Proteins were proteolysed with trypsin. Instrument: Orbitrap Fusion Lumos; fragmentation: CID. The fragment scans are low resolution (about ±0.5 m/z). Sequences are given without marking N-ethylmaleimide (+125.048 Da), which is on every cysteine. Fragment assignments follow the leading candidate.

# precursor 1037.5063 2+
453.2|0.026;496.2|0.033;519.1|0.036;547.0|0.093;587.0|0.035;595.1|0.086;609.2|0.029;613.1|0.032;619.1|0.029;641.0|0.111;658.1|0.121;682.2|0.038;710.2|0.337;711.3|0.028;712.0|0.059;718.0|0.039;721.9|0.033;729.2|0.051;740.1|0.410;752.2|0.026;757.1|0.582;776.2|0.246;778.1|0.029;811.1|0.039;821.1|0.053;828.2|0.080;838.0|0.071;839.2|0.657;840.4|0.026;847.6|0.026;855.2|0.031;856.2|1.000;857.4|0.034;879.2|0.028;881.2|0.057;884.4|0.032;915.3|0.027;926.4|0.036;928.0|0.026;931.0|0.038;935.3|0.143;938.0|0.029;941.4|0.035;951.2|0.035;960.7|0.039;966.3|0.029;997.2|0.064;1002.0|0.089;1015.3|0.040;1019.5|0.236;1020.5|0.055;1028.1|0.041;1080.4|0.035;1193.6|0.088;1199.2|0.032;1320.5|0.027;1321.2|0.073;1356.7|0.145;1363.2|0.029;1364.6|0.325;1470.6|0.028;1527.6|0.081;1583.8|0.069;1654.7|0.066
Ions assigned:
ion	m/z
b6	710.2
y13	1364.6
b12	1356.7
b18(2+)	935.3
b5	547.0
b11	1193.6
y14	1527.6
b16(2+)	828.2
b15	1583.8
b16	1654.7
y8	881.2
a6	682.2
a5	519.1
b9	951.2
b10	1080.4
b14	1470.6
b6 iso1	711.3
Best hit: SRGFVYPGSEIYGGLANTW, probability 99%
Modified residues: none
Molecular formula: C96H136N24O28
Monoisotopic mass: 2072.9956 Da
Error: +1.2 ppm
Share of listed intensity explained: 26%
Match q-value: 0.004
Specificity: one end was not made by the enzyme